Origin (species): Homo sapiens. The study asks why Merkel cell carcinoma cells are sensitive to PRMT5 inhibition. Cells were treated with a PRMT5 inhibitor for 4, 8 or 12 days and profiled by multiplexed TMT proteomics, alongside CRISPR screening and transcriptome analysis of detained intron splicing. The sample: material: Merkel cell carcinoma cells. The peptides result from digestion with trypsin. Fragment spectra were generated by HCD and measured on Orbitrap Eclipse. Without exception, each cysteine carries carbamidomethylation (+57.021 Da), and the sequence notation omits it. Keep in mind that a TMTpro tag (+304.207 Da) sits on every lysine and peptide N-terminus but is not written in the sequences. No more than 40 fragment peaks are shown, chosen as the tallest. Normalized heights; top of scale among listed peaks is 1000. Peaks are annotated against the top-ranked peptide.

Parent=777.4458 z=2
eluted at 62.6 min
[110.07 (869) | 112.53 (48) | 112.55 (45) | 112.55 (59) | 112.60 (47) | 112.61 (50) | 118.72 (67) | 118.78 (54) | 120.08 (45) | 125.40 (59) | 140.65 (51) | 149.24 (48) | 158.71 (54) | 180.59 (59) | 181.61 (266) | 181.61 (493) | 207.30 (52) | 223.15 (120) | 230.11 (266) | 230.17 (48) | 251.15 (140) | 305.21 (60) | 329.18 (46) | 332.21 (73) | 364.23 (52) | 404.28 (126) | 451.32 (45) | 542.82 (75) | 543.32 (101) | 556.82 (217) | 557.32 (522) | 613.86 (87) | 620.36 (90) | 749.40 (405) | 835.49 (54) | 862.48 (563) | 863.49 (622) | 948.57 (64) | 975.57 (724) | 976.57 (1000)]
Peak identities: 230.11: y2 +PN, 329.18: y3 +V, 404.28: b1 +V, 620.36: b3 +TD, 749.40: b4 +E, 862.48: b5 +I, 975.57: b6 +L, 556.82: b7++ +H, 223.15: internal LH-CO, 251.15: internal LH, 364.23: internal ILH, 110.07: imm(H), 305.21: cleaved tag, 863.49: b5 M+1
ID: VTDEILHLVPN (0.99)
Elemental formula: C64[13C]7H117N15[15N]2O21 | Theoretical neutral mass: 1552.8785 Da | Explained intensity: 55% | Bond coverage: 8 of 10 | Observed mass: 1552.877 Da | Cleavage: one end was not made by the enzyme | Residues whose order the peaks leave open: T2-D3, P10-N11